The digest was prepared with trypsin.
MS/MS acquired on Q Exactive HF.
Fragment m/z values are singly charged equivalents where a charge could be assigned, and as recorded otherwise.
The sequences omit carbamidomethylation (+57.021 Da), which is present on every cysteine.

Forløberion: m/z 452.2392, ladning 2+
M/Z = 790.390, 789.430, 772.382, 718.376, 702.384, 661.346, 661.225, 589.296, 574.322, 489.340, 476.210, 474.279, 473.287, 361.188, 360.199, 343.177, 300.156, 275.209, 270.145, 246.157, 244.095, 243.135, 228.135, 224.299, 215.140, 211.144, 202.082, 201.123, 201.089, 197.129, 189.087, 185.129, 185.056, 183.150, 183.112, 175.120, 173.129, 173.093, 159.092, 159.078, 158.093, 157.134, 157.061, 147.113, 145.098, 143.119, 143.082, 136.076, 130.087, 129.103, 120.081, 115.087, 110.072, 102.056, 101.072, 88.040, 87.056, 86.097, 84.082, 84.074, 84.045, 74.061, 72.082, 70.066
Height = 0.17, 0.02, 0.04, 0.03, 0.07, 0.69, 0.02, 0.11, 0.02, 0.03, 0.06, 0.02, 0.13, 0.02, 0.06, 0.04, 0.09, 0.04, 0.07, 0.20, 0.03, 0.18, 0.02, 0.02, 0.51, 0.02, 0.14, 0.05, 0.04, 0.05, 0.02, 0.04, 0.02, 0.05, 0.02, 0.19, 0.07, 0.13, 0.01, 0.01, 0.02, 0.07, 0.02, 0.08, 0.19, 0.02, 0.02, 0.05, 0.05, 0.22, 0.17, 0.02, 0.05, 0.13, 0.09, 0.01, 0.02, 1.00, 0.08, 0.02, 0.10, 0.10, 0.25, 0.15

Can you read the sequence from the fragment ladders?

At charge 2+, a precursor m/z of 452.2392 gives a neutral mass of 902.464 Da.

y series, read from the C-terminus, beginning at water plus a proton (19.018):
y1 175.120: +156.102 = R
y2 246.157: +71.037 = A
y3 360.199: +114.042 = N
y4 473.287: +113.088 = L/I
y6 661.346: +188.059 = possibly G + M
y7 790.390: +129.044 = E
Last y ion to whole peptide (MH+): 113.08 = L/I

b series | from N-terminus | start H+ (1.007):
b2 243.135: +242.128 = possibly E + L/I, or K + N
b3 300.156: +57.021 = G

Joining the ladders at b 300.156 and y 473.287: 131.04 = M

The matched sequence, LEGMLNAR, has a theoretical mass of 902.464 Da. The steps do not tell L from I, so the letters chosen there are not shown by the ladders.

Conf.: 99%
Labelled peaks: y(1) at 175.120; y(2) at 246.157; y(3) at 360.199; y(4) at 473.287; y(6) at 661.346; y(7) at 790.390; b(2) at 243.135; b(3) at 300.156; y(1)-NH3 at 158.093; y(3)-NH3 at 343.177; y(7)-H2O at 772.382; a(2) at 215.140; int LN at 228.135; immonium E-H2O at 84.045; immonium L/I at 86.097; immonium N at 87.056; immonium E at 102.056